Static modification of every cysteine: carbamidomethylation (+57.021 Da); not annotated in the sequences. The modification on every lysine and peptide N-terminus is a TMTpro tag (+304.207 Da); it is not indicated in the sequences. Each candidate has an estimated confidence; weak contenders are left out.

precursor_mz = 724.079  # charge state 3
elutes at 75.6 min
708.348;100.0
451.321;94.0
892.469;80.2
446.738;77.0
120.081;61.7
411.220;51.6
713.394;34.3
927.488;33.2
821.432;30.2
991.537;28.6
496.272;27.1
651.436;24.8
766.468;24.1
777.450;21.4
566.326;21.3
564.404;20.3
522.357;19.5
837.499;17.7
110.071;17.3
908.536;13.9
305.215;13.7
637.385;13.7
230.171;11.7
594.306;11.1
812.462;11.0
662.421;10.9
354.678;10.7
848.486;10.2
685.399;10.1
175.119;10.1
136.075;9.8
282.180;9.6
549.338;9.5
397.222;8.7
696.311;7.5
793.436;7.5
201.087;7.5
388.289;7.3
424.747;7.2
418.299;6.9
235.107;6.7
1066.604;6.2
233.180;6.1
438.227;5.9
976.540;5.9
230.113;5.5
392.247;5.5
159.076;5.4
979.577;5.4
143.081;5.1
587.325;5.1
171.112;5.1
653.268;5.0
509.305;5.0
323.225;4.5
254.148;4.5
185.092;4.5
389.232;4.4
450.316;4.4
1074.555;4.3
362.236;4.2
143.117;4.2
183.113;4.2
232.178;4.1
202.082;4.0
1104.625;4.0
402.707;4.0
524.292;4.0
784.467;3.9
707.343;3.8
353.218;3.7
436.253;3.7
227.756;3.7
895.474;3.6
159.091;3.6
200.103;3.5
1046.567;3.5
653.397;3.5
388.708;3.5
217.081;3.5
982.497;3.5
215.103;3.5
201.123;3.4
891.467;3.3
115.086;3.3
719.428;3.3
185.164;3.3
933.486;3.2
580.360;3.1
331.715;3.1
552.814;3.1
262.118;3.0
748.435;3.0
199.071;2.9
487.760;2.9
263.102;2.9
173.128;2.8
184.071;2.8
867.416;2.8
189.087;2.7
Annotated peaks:
b4 708.35
y1 451.32
b6 892.47
b5 821.43
b7 991.54
y3 651.44
y4 766.47
y2 564.40
y5 837.50
y6 908.54
whole tag 305.22
b3 594.31
a5 793.44
y8 1066.60
internal SAA 230.11
b1 392.25
y7 979.58
b8 1104.63
Peptide: SSDNIAVLSAAADSIK
Chance of being right: 0.99
Modified residues: only the fixed ones
Monoisotopic mass: 2169.2138 Da
Backbone bonds with an ion: 14 of 15
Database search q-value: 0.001
Protein match: WD repeat-containing protein 3 (WDR3, Q9UNX4)

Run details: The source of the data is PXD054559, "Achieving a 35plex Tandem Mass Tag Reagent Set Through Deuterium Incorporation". The biological material was derived from Homo sapiens. Recorded for this sample: material: cells. Proteins were subjected to digestion with trypsin. Fragmentation method: HCD.